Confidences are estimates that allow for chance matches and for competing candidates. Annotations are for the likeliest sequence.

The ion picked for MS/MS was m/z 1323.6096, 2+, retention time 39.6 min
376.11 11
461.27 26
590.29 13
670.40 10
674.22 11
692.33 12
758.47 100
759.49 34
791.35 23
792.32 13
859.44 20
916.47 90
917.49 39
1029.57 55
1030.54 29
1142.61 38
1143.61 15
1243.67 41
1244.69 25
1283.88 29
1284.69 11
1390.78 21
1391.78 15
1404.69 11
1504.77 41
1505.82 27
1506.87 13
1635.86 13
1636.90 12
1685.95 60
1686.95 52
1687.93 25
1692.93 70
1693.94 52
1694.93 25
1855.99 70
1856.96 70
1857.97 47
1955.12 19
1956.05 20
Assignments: 461.27 y5 | 590.29 y6 +E | 758.47 y8 +PA | 859.44 y9 +T | 916.47 y10 +G | 1029.57 y11 +L | 1142.61 y12 +L | 1243.67 y13 +T | 1390.78 y14 +F | 1504.77 y15 +N | 1635.86 y16 +M | 1692.93 y17 +G | 1855.99 y18 +Y | 1955.12 y19 +V | 376.11 b3 +MDE | 692.33 b6 +TSQ | 791.35 b7 +V | 674.22 b6-H2O | 759.49 y8 isotope | 792.32 b7 isotope | 917.49 y10 isotope | 1030.54 y11 isotope | 1143.61 y12 isotope | 1244.69 y13 isotope | 1391.78 y14 isotope | 1505.82 y15 isotope | 1636.90 y16 isotope | 1693.94 y17 isotope | 1856.96 y18 isotope | 1956.05 y19 isotope
Possible sequences:
#1 MDETSQVYGMNFTLLGTPAEGTAGR (prob. 99%)
Modifications: none | Elemental formula: C112H176N30O40S2 | Precursor error: -2.1 ppm | Explained intensity: 78% | Bonds covered: 15 of 24 | Stretches of unproven order: M1-E3, T4-Q6, P18-A19, G21-R25

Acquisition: An anaerobic enrichment culture dominated by Acetobacterium wieringae (with a minor Comamonas sp.) was grown on H2/bicarbonate with or without isoprene to find proteins involved in isoprene reduction to methylbutene. Label-free comparative metaproteomics of replicate cultures from both conditions was combined with metagenome-assembled genomes. Recorded for this sample: organism: enrichment culture (Acetobacterium wieringae and Comamonas sp.); material: cells; medium: H2/bicarbonate minimal medium; treatment: no isoprene; time: 10 days. Digestion protease: trypsin. Which instrument and fragmentation? Orbitrap Fusion Lumos and HCD. Fragment m/z values are accurate only to about 0.5.